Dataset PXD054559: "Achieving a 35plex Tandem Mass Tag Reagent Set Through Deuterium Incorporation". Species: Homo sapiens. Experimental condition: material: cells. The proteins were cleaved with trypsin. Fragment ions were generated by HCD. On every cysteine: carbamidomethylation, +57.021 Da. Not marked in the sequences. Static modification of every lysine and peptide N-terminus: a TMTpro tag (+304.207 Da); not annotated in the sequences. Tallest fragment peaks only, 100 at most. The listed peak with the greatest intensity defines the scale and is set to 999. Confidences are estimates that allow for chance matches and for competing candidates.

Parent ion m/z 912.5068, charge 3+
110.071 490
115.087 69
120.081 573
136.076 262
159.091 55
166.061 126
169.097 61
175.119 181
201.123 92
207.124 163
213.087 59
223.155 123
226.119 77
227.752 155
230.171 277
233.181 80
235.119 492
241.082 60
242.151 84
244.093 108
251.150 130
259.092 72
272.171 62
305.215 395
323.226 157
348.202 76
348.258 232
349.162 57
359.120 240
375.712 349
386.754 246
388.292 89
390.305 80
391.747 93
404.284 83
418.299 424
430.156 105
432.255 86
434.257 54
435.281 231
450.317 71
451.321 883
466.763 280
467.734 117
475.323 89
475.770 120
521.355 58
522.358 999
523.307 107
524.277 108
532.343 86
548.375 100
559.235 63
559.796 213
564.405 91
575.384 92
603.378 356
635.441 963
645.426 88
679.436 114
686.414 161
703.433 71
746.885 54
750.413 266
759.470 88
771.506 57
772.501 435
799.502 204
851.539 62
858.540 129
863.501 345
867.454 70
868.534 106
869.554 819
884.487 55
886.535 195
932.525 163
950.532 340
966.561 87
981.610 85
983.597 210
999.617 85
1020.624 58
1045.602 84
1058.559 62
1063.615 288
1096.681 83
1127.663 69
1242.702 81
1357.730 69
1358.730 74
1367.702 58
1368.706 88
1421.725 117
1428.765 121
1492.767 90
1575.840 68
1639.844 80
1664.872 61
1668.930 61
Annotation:
y1 +K: 451.321
y2 +A: 522.358
y3 +L: 635.441
y4 +H: 772.501
y4++: 386.754
y5 +P: 869.554
y5++: 435.281
y6 +N: 983.597
y7 +I: 1096.681
b1 +L: 418.299
b2 +G: 475.323
b3 +Q: 603.378
b4 +M[Oxidation]: 750.413
b5 +L: 863.501
b6 +S: 950.532
b7 +I: 1063.615
b10 +QDD: 1421.725
b11 +A: 1492.767
b12 +F: 1639.844
y13-H2O++: 884.487
y16-NH3++: 1058.559
b4-CH4SO: 686.414
b5-CH4SO: 799.502
b6-CH4SO: 886.535
b6-H2O: 932.525
b7-CH4SO: 999.617
b7-H2O: 1045.602
b9-CH4SO: 1242.702
b10-CH4SO: 1357.730
b11-CH4SO: 1428.765
b12-CH4SO: 1575.840
a1: 390.305
a3: 575.384
int LS: 201.123
int PH-CO: 207.124
int HL-CO: 223.155
int PH: 235.119
int IQ: 242.151
int QD: 244.093
int HL: 251.150
int PHL: 348.202
int NPH: 349.162
int QDD: 359.120
int QDDA: 430.156
immonium H: 110.071
immonium F: 120.081
intact tag: 305.215
b10-CH4SO isotope: 1358.730
Top hit: LGQM[Oxidation]LSIQDDAFINPHLAK
Estimated confidence: high, 99%
Monoisotopic mass: 2734.4973 Da; Intensity explained: 68%; Bond coverage: 16 of 18; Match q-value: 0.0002; Observed mass: 2734.499 Da; Stretches of unproven order: Q8-D10